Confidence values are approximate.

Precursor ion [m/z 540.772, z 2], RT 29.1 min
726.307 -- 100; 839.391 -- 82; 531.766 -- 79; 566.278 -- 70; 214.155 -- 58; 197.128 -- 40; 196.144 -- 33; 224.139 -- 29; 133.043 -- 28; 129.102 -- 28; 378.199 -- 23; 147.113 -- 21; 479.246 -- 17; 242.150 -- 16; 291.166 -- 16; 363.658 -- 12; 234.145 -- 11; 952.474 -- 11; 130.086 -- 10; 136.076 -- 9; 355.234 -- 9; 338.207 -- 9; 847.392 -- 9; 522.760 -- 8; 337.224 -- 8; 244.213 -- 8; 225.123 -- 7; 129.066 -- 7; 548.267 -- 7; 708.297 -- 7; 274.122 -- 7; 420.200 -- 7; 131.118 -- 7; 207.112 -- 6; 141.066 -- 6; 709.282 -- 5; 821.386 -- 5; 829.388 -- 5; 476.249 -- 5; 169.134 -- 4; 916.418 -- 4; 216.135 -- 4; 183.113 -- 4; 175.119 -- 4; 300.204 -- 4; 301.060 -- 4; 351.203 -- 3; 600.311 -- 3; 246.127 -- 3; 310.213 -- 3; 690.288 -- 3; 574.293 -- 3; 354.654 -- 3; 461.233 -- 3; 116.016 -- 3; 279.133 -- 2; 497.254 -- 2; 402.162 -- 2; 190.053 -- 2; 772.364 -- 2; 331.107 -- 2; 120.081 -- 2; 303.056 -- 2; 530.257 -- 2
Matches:
* QLLC(+57.02)STSGSK [0.99]
Modifications: carbamidomethylation on C4
Calculated mass: 1079.5281 Da
Bond coverage: 9 of 9
From protein: Uncharacterized protein (EHI_067090, C4MA45)
Location: 89-98
Taxon: Entamoeba histolytica
Observed mass: 1079.529 Da
Residues whose order the peaks leave open: none
Peak assignments: y(7) 726.307, y(8) 839.391, parent-18^2 531.766, y(6) 566.278, a(2) 214.155, b(2)-18 224.139, C(cam) immonium 133.043, y(1)-18 129.102, y(4) 378.199, y(1) 147.113, y(5) 479.246, b(2) 242.150, y(3) 291.166, y(7)^2 363.658, y(2) 234.145, y(9) 952.474, y(1)-17 130.086, b(3) 355.234, b(3)-17 338.207, b(8) 847.392, b(3)-18 337.224, b(2)-17 225.123, y(6)-18 548.267, y(7)-18 708.297, internal-LC(+57.02) 274.122, y(8)^2 420.200, y(7)-17 709.282, y(8)-18 821.386, b(8)-18 829.388, b(9)-18 916.418, y(2)-18 216.135, internal-LC(+57.02)-28 246.127, y(7)-18^2 354.654, y(5)-18 461.233, b(4)-18 497.254, b(7)-18 772.364

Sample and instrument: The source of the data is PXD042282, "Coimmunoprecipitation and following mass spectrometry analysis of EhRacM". The biological material was derived from Entamoeba histolytica HM-1:IMSS. Cleaved with trypsin. Spectra were acquired on Orbitrap Fusion Lumos.